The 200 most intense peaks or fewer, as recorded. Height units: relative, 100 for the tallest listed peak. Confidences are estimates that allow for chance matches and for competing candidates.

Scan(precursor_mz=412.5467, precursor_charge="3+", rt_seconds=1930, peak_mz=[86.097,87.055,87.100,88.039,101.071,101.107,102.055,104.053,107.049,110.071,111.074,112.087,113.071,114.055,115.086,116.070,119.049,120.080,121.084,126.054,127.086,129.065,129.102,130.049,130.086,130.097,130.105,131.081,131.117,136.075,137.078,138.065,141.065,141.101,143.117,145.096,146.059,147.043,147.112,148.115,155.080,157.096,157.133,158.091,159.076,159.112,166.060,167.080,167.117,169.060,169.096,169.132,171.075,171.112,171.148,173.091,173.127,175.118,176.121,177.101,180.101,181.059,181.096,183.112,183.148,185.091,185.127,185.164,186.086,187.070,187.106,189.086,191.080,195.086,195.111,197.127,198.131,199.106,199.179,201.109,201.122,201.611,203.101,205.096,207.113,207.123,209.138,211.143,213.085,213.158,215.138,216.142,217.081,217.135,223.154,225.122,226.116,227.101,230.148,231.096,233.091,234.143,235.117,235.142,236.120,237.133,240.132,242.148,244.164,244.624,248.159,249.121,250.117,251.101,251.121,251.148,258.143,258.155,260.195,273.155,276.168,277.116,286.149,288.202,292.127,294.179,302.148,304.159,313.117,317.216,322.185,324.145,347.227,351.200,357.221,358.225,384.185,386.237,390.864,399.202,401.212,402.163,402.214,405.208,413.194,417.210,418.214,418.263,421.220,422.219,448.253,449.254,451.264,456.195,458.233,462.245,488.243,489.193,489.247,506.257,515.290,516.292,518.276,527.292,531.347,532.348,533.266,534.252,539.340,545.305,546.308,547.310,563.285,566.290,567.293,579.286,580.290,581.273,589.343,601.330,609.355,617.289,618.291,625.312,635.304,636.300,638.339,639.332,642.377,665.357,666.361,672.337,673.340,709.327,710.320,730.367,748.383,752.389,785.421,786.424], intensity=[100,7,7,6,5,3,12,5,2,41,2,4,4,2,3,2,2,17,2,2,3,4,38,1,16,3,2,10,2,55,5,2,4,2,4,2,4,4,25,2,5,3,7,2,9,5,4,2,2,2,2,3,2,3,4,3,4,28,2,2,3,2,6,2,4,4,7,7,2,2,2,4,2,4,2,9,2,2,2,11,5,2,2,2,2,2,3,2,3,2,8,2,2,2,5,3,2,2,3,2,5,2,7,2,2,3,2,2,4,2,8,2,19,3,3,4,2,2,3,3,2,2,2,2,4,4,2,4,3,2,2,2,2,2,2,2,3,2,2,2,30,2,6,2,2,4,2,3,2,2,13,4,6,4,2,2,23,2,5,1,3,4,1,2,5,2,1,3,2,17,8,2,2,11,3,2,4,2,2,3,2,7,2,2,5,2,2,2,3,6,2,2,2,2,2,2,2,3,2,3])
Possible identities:
1. KFEETLSPER 0.99
Mods: none
Chemical formula: C54H86N14O19
Theoretical neutral mass: 1234.6194 Da
Error: -0.9 ppm
Share of listed intensity explained: 29%
Cleavages seen: 8 of 9
Neutral mass: 1234.618 Da
Peak assignments:
175.118	y1
304.159	y2
401.212	y3
201.109	y3^2
488.243	y4
244.624	y4^2
601.330	y5
276.168	b2
405.208	b3
534.252	b4
635.304	b5
748.383	b6
158.091	y1-NH3
286.149	y2-H2O
384.185	y3-NH3
258.155	b2-H2O
617.289	b5-H2O
730.367	b6-H2O
101.107	a1
506.257	a4
86.097	L/I immonium
102.055	E immonium
112.087	R-NH3 immonium
120.080	F immonium
87.100	L/I immonium isotope
121.084	F immonium isotope
176.121	y1 isotope
201.611	y3^2 isotope
402.214	y3 isotope
489.247	y4 isotope
618.291	b5-H2O isotope

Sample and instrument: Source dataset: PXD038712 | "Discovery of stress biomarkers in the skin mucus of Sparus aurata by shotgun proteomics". In terms of species, the sample is from Sparus aurata. Proteolysis was carried out with trypsin. These spectra were measured on Q Exactive.